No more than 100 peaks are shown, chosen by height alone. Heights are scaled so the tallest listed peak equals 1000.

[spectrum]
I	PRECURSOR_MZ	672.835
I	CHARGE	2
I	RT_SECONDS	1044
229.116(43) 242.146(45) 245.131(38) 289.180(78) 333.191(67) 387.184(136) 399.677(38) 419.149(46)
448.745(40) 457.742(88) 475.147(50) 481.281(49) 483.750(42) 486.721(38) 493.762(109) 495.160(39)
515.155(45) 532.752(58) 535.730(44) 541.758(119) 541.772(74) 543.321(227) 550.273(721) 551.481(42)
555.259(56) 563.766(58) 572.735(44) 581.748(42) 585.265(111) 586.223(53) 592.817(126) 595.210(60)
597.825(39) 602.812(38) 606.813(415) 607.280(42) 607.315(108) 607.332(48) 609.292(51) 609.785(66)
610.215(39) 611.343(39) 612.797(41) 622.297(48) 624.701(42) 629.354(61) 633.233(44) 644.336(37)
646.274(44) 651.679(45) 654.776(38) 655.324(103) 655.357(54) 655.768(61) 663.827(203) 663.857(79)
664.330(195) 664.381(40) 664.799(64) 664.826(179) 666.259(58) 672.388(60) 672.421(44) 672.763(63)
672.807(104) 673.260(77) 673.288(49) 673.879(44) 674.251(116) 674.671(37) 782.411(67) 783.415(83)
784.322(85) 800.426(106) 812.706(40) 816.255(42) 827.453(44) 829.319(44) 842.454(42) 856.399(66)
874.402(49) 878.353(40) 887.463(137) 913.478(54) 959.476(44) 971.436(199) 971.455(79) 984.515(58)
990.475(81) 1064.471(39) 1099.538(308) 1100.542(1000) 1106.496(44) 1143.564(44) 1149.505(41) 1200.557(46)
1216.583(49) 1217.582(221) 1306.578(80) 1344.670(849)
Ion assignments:
| m/z | ion |
|---|---|
| 229.116 | y2-NH3 |
| 483.750 | b9-H2O++ |
| 541.758 | b10-NH3++ |
| 550.273 | b10++ |
| 585.265 | int PERSD |
| 606.813 | b11++ |
| 607.315 | b11++ iso1 |
| 913.478 | b8 |
| 984.515 | b9 |
| 990.475 | y9 |
| 1099.538 | b10 |
| 1216.583 | y11 |
| 1344.670 | p |
ID: KPERSDLSADIN
Certainty: 99%
PTMs: none
Formula: C55H93N17O22
Theoretical neutral mass: 1343.6681 Da
Intensity explained: 30%
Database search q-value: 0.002
Source protein: Small ribosomal subunit protein uS4 (rpsD, P0A7W0)
Protein positions: 185-196
Taxon: Escherichia coli
Observed mass: 1343.655 Da
Specificity: one end was not made by the enzyme

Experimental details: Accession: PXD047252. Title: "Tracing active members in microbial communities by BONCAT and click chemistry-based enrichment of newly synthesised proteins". Organisms in this study: Saccharomyces cerevisiae and Escherichia coli str. K-12 substr. W3110. The sample: extract: newly synthesised protein eluate (amino acid-blocked streptavidin beads). Enzymatic digestion was performed using trypsin. Mass spectrometer: Bruker Daltonics timsTOF series.